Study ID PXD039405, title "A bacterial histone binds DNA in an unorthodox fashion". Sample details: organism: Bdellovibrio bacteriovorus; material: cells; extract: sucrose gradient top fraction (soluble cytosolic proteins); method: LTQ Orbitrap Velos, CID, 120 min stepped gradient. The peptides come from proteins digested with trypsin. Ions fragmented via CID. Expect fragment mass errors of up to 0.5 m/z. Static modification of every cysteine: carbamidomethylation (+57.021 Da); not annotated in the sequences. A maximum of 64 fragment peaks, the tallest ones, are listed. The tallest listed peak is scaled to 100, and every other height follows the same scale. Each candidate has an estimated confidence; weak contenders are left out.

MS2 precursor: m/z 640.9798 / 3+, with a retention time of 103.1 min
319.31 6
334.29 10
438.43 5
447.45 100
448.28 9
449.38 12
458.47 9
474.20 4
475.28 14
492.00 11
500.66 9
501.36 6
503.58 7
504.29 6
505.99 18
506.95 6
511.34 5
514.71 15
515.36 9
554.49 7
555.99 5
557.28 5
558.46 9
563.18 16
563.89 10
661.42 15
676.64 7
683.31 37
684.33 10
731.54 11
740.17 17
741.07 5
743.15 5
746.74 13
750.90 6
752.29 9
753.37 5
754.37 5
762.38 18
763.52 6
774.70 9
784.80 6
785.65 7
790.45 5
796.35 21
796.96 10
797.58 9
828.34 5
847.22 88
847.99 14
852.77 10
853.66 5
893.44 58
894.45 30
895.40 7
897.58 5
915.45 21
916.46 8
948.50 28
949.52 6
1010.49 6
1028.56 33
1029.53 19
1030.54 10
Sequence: DLTLTHSM[Oxidation]IPLGSCTMK (45%) or DITLTHSM[Oxidation]IPLGSCTMK (45%)
Fragment assignments for the leading candidate:
* 683.31 = y6+
* 796.35 = y7+
* 893.44 = y8+
* 447.45 = y8++
* 740.17 = y13++
* 847.22 = y15++
* 915.45 = b8+
* 458.47 = b8++
* 1028.56 = b9+
* 514.71 = b9++
* 563.18 = b10++
* 449.38 = b8-H2O++
* 1010.49 = b9-H2O+
* 505.99 = b9-H2O++
* 684.33 = y6+ 13C
* 894.45 = y8+ 13C
* 916.46 = b8+ 13C
* 1029.53 = b9+ 13C